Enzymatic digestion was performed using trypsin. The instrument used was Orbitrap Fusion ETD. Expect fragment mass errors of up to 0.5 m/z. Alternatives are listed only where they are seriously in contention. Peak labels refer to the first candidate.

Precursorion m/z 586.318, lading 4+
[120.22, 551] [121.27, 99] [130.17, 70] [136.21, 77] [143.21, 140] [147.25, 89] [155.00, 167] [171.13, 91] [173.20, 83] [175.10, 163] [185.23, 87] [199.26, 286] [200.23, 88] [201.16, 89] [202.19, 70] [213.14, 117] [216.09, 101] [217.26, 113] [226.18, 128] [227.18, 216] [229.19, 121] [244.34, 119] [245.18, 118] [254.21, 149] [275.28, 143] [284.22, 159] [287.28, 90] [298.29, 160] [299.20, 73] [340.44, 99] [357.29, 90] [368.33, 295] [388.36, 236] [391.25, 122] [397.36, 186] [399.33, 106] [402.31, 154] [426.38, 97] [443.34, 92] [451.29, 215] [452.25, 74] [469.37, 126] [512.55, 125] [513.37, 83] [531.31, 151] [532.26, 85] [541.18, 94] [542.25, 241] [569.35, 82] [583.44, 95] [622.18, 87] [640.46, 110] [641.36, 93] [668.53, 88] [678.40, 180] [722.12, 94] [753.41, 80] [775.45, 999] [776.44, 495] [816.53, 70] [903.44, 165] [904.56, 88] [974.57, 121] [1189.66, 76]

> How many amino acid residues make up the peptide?
22 amino acid residues.

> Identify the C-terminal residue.
Arginine, R.

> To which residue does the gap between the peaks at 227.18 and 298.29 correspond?
That is a gap of 71.11, so it matches alanine (A) (residue mass 71.04).

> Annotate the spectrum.
ion	m/z
y1 +R	175.10
y3 +NL	402.31
y4 +E	531.31
y5 +F	678.40
y6 +P	775.45
y6(2+)	388.36
y7 +Q	903.44
y8 +A	974.57
y10 +NT	1189.66
y13(2+) +PGV	722.12
b2 +II	227.18
b3 +A	298.29
b4 +V	397.36
b8	753.41
a2	199.26
F immonium	120.22
y6 13C	776.44
y7 13C	904.56

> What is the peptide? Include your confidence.
1. IIAVLDAGFPGVNTAQPFENLR, 99%

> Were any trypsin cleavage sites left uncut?
No, none.

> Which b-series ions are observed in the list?
b2, b3, b4 and b8.